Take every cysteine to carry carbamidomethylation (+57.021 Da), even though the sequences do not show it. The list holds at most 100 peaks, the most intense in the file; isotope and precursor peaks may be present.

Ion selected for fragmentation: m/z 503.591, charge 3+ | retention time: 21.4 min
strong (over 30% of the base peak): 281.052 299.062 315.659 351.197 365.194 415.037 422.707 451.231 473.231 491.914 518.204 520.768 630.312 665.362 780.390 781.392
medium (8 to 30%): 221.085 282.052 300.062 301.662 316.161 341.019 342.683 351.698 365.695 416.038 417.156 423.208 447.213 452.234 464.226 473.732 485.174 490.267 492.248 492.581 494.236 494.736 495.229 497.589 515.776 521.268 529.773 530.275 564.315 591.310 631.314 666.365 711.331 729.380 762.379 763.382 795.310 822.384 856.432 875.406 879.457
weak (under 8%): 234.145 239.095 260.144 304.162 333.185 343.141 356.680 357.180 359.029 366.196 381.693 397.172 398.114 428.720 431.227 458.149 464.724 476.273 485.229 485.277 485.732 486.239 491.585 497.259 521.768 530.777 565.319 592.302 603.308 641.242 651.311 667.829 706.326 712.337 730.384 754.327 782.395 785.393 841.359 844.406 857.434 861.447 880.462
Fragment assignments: [(304.162, "y2"), (451.231, "y3"), (564.315, "y4"), (665.362, "y5"), (333.185, "y5++"), (780.390, "y6"), (879.457, "y7"), (630.312, "b5"), (315.659, "b5++"), (729.380, "b6"), (365.194, "b6++"), (844.406, "b7"), (422.707, "b7++"), (473.231, "b8++"), (529.773, "b9++"), (603.308, "b10++"), (667.829, "b11++"), (762.379, "y6-H2O"), (381.693, "y6-H2O++"), (861.447, "y7-H2O"), (431.227, "y7-H2O++"), (485.229, "b4-NH3"), (356.680, "b6-NH3++"), (464.226, "b8-H2O++"), (520.768, "b9-H2O++"), (497.589, "p-H2O+++"), (316.161, "b5++ 13C"), (357.180, "b6-NH3++ 13C"), (365.695, "b6++ 13C"), (366.196, "b6++ 13C2"), (423.208, "b7++ 13C"), (452.234, "y3 13C"), (464.724, "b8-H2O++ 13C"), (473.732, "b8++ 13C"), (521.268, "b9-H2O++ 13C"), (521.768, "b9-H2O++ 13C2"), (530.275, "b9++ 13C"), (530.777, "b9++ 13C2"), (565.319, "y4 13C"), (631.314, "b5 13C"), (666.365, "y5 13C"), (730.384, "b6 13C"), (763.382, "y6-H2O 13C"), (781.392, "y6 13C"), (782.395, "y6 13C2"), (880.462, "y7 13C")]
Matches:
#1 HHLNQVDTIFER (99%)
Mods: none | Formula: C66H101N21O20 | Share of listed intensity explained: 54% | Bond coverage: 7 of 11 | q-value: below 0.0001 | Species: Staphylococcus aureus

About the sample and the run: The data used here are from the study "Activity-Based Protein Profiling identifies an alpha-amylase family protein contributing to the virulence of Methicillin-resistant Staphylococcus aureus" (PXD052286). Species sampled: Staphylococcus aureus. Conditions of this sample: strain: USA300 JE2; material: cells; medium: tryptic soy agar with 100 mM MgCl2; time: 24 h growth; extract: streptavidin enrichment of probe-labelled proteins. Proteins were proteolysed with trypsin. Instrument: LTQ Orbitrap; fragmentation: CID.